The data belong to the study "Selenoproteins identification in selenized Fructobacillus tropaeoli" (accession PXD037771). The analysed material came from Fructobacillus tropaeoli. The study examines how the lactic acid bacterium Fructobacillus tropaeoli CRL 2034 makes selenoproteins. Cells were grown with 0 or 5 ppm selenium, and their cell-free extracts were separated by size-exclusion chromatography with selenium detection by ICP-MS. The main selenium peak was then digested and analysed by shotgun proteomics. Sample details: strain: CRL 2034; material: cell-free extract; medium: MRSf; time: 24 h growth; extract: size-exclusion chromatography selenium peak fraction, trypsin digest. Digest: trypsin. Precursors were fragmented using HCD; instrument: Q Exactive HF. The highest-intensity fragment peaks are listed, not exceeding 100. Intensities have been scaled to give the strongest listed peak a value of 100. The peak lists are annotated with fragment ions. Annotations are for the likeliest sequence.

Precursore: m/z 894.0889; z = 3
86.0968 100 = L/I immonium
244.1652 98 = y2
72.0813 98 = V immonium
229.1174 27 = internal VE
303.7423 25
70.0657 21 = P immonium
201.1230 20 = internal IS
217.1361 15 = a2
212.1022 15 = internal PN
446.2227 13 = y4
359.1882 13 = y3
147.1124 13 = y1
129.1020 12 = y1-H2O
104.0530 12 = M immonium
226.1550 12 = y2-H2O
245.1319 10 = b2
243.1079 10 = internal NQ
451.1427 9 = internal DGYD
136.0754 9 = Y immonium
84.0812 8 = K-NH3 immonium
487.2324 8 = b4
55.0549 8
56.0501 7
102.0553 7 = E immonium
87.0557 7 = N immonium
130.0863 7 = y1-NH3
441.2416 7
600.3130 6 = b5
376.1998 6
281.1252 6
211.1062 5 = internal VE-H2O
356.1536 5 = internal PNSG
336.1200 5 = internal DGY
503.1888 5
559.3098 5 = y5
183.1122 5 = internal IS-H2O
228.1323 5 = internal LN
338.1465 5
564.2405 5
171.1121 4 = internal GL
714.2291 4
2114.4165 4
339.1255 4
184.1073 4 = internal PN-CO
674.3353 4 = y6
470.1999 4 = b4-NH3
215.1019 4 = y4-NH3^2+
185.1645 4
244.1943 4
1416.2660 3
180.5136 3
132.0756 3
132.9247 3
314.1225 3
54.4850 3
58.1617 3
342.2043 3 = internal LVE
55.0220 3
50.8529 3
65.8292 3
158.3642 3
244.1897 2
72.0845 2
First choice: MLNQLEM(ox)PNSGLVEVDGYDISDPK (probable, 90%)
Modifications: oxidation on M7
Formula: C114H182N28O42S2
Calculated mass: 2679.2408 Da
Error: +1.5 ppm
Share of listed intensity explained: 82%
Bonds covered: 9 of 23
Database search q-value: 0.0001
From protein: ATPase component (GlnQ) (glnQ, A0A3F3HA98)
Order not fixed by the main ion series: M1-L2, N3-Q4, E6-Y18